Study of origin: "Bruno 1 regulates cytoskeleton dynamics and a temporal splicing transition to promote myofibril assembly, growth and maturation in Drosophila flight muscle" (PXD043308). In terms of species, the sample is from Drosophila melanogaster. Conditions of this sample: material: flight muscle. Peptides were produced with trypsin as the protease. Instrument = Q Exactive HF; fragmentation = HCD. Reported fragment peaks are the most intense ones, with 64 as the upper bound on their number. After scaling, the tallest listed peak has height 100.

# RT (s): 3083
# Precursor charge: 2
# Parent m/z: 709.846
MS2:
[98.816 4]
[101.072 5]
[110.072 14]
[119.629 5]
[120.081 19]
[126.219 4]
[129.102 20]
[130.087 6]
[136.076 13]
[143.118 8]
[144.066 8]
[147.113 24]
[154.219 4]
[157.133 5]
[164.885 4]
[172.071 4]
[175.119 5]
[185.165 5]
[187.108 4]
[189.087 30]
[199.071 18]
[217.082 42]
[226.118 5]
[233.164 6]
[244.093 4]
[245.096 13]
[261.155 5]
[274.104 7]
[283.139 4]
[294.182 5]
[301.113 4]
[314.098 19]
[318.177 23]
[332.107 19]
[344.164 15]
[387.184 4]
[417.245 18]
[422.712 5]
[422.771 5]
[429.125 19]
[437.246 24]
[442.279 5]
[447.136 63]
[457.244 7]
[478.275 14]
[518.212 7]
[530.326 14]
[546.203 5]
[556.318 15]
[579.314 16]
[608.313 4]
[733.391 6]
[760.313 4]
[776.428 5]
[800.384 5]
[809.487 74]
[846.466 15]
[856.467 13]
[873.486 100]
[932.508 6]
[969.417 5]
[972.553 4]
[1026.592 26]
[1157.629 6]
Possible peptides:
1) DTDDVPM[Oxidation]VLVGNK (99%)
Bond coverage: 10 of 12
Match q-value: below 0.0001
Organism: Drosophila melanogaster
Order not fixed by the main ion series: D1-T2, M7-V8
Fragment matches:
147.113	y1
261.155	y2
318.177	y3
417.245	y4
530.326	y5
776.428	y7
873.486	y8
437.246	y8++
972.553	y9
217.082	b2
332.107	b3
447.136	b4
546.203	b5
129.102	y1-H2O
130.087	y1-NH3
809.487	y8-CH4SO
856.467	y8-NH3
199.071	b2-H2O
314.098	b3-H2O
429.125	b4-H2O
189.087	a2
518.212	a5
172.071	int. GN
245.096	int. PM[Oxidation]
344.164	int. VPM[Oxidation]
457.244	int. PM[Oxidation]VL
556.318	int. PM[Oxidation]VLV